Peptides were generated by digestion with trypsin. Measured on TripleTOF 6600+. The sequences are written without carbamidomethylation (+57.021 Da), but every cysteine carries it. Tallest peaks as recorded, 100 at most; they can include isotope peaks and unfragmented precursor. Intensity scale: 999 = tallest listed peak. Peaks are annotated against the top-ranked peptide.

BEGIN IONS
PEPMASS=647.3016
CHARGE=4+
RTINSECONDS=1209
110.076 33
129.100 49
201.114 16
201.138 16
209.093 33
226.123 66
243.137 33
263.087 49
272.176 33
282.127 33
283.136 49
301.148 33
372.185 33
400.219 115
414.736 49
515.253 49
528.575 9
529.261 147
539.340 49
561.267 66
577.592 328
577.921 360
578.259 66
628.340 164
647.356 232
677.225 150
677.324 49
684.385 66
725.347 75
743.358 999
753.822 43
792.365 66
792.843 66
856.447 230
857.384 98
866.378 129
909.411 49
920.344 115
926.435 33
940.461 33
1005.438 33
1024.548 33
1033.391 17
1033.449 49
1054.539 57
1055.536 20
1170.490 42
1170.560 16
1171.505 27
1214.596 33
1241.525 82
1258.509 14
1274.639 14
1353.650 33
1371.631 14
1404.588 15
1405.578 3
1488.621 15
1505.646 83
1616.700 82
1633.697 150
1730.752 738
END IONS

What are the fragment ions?
b7 (743.358) | y15 (1730.752) | y15³⁺ (577.592) | b8 (856.447) | b6 (628.340) | y6 (677.225) | y14 (1633.697) | b5 (529.261) | b4 (400.219) | y8 (920.344) | y13 (1505.646) | y11 (1241.525) | b7-H2O (725.347) | PQTYA internal (561.267) | y2 (263.087) | b3-H2O (283.136) | y10 (1170.490) | b3 (301.148) | b7²⁺ (372.185) | y12 (1404.588) | y13-NH3 (1488.621)

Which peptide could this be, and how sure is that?
DGKVEVDIPQTYAHLDKPSDDDE
Conf.: secure
Alternative assignments: n/a

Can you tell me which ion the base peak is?
Ion b7 is the peak at m/z 743.358: the first 7 residues (DGKVEVD), charge 1+.

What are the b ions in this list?
b3, b4, b5, b6, b7 and b8.

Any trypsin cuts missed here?
After K3; 1 in total.

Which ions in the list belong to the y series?
y2, y6, y8, y10, y11, y12, y13, y14 and y15.